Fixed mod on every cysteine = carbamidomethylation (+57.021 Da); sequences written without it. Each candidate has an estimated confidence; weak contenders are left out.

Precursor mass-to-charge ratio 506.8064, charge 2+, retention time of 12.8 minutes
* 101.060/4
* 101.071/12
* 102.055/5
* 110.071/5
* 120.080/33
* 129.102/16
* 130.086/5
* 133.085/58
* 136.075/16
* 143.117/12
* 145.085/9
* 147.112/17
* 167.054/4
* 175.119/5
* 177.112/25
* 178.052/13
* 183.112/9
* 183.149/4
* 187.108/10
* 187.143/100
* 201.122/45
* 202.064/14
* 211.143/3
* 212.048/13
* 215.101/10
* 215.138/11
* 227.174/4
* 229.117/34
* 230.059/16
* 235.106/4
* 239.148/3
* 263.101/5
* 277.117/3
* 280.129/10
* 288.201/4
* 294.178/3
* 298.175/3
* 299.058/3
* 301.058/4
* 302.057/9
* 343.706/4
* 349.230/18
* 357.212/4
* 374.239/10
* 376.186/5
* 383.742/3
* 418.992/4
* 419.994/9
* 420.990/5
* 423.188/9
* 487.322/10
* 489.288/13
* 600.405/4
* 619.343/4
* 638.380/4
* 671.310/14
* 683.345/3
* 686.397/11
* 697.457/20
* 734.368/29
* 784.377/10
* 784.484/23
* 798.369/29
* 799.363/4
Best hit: VESPLLNIK
Assignment confidence: confident
Lower-ranked matches: none
Mods: none
Molecular formula: C46H81N11O14
Theoretical neutral mass: 1011.5964 Da
Precursor mass error: +1.8 ppm
Explained intensity: 27%
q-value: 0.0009
Protein: NADH-ubiquinone oxidoreductase 75 kDa subunit (nad11, Q34312)
Residues: 389-397
Precursor neutral mass: 1011.598 Da
Stretches of unproven order: V1-E2, N7-I8
Assigned peaks: E immonium 102.055, y1-H2O 129.102, y1-NH3 130.086, y1 147.112, a2 201.122, b2 229.117, SPL internal 298.175, y6++ 349.230, y3-NH3 357.212, y3 374.239, y7-H2O++ 383.742, y4 487.322, y5 600.405, y6 697.457, y7 784.484

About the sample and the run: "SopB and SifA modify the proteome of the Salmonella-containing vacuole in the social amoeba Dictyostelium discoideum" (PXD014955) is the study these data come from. The study's record names Dictyostelium discoideum and Salmonella enterica subsp. enterica serovar Typhimurium str. 14028S. Sample conditions: fraction: gel slice 2. Proteins were cut into peptides with trypsin. Recorded with HCD fragmentation (instrument: Q Exactive).